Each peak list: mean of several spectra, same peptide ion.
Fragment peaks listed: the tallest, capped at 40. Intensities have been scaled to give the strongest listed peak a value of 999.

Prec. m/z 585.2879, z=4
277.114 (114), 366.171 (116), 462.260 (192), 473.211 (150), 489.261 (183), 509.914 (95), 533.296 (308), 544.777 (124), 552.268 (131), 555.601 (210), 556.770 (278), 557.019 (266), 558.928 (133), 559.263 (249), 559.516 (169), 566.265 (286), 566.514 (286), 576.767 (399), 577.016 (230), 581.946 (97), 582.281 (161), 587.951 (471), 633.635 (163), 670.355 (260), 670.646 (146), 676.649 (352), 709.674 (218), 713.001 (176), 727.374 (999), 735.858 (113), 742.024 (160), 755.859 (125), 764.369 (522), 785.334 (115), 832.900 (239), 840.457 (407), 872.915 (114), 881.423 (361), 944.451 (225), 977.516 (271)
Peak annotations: 366.171 int. VEH | 462.260 y4 | 489.261 y9(2+) | 509.914 y15(3+) | 533.296 y5 | 544.777 y10-17(2+) | 555.601 y16(3+) | 556.770 y21(4+) | 557.019 y21(4+) isotope | 587.951 y17(3+) | 633.635 y18(3+) | 670.355 y6 | 676.649 y19(3+) | 709.674 y20(3+) | 727.374 y7 | 735.858 y14(2+) | 742.024 y21(3+) | 755.859 y15-17(2+) | 764.369 y15(2+) | 832.900 y16(2+) | 840.457 y8 | 872.915 y17-17(2+) | 881.423 y17(2+) | 977.516 y9
ID: NPVEHPHGGGNHQHIGHASTVR (0.99)
Modified residues: none
Theoretical neutral mass: 2337.1224 Da
Share of listed intensity explained: 68%
Bond coverage: 14 of 21

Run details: Taxonomy: Zea mays. MS/MS fragmentation: CID.